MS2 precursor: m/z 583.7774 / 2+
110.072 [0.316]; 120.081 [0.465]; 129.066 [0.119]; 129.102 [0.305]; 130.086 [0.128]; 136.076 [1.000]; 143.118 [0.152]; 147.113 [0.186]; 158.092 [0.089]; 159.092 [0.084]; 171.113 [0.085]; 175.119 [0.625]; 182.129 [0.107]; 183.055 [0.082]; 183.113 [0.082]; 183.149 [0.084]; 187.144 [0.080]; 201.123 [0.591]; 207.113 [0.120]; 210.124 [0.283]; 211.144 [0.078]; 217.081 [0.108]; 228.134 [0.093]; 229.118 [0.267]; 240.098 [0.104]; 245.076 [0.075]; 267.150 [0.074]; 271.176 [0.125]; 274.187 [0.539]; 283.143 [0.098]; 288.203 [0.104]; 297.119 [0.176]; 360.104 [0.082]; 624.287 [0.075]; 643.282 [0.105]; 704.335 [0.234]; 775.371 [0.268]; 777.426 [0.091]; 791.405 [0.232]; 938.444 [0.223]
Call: DLYAWEDVR, probability 99%
Modified residues: none; Precursor error: -0.1 ppm; Share of listed intensity explained: 50%
Assignments:
y1	175.12
y2	274.19
y5	704.34
y6	775.37
y7	938.44
b2	229.12
y1-NH3	158.09
a2	201.12
ED-CO internal	217.08
ED internal	245.08
imm(Y)	136.08
imm(W)	159.09

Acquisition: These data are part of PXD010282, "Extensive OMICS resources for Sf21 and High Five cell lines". The study's record names Spodoptera frugiperda and Trichoplusia ni. Sample conditions: strain: Sf21; material: cells; extract: tryptic peptides, high pH reversed-phase prefractionated; method: MaxQuant Andromeda peak list, HCD FTMS. Protease: trypsin. Note that fragments of known charge are reported as if singly charged.